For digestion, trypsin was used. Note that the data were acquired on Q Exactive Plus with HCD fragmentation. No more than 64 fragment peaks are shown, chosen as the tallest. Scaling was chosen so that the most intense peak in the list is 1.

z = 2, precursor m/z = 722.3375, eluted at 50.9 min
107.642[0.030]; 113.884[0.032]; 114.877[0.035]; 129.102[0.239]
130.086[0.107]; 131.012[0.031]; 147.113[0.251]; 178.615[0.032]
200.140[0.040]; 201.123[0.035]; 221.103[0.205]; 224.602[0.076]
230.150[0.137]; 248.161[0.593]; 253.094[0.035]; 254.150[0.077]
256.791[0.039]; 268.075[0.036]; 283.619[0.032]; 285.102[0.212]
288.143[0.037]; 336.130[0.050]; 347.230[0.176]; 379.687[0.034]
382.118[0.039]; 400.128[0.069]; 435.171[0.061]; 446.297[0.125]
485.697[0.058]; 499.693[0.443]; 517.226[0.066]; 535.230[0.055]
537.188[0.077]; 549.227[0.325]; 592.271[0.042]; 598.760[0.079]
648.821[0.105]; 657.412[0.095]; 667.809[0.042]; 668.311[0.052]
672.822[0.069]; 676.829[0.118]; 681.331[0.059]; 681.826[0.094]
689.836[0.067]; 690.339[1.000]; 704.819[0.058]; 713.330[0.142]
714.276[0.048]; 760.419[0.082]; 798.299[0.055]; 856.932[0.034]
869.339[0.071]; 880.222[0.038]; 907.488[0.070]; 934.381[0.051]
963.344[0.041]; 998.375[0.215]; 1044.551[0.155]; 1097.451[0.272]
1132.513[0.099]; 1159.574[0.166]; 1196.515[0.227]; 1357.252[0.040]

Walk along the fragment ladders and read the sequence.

With m/z 722.3375 and charge 2+, the precursor has a neutral mass of 1442.660 Da.

Stepping through the y ions from the C-terminus, beginning from water plus a proton (19.018):
y1 147.113: +128.095 = K
y2 248.161: +101.048 = T
y3 347.230: +99.069 = V
y4 446.297: +99.067 = V
y ion 760.419: +314.122 = a gap that fits Q + W (order open)
y ion 907.488: +147.069 = F
y ion 1044.551: +137.063 = H
y ion 1159.574: +115.023 = D
Going from the last y ion to the whole peptide (MH+): 284.09 = a gap that fits H + M(+15.99) (order open)

With a proton (1.007) as the starting point, the b ladder from the N-terminus reads:
b2 285.102: +284.095 = a gap that fits H + M(+15.99) (order open)
b3 400.128: +115.026 = D
b4 537.188: +137.060 = H
b6 798.299: +261.111 = a gap that fits F + N (order open)
b7 869.339: +71.040 = A
b8 998.375: +129.036 = E
b9 1097.451: +99.076 = V
b10 1196.515: +99.064 = V
Remaining mass between the last b ion and MH+ - H2O: 229.14 = a gap that fits K + T (order open)

From b 798.299, y 760.419 and the neutral mass: 114.04 = N

That gives <284.095>DHFNAEVVTK; these steps do not settle the rest.

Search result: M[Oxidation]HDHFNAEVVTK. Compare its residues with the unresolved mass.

M[Oxidation]H accounts for the 284.095 gap (calc. 284.094).
The whole peptide comes to 1442.661 Da, against 1442.660 measured.

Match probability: 99%
Annotated peaks: y1 = 147.113; y2 = 248.161; y3 = 347.230; y4 = 446.297; y7 = 760.419; y8 = 907.488; y9 = 1044.551; y10 = 1159.574; y11++ = 648.821; b2 = 285.102; b3 = 400.128; b4 = 537.188; b6 = 798.299; b7 = 869.339; b7++ = 435.171; b8 = 998.375; b8++ = 499.693; b9 = 1097.451; b9++ = 549.227; b10 = 1196.515; b10++ = 598.760; y1-H2O = 129.102; y1-NH3 = 130.086; y2-H2O = 230.150; b2-CH4SO = 221.103; b3-CH4SO = 336.130; b3-H2O = 382.118; b8-CH4SO = 934.381; b10-CH4SO = 1132.513; p-CH4SO++ = 690.339; p-H2O++ = 713.330; int(VT) = 201.123; int(HD) = 253.094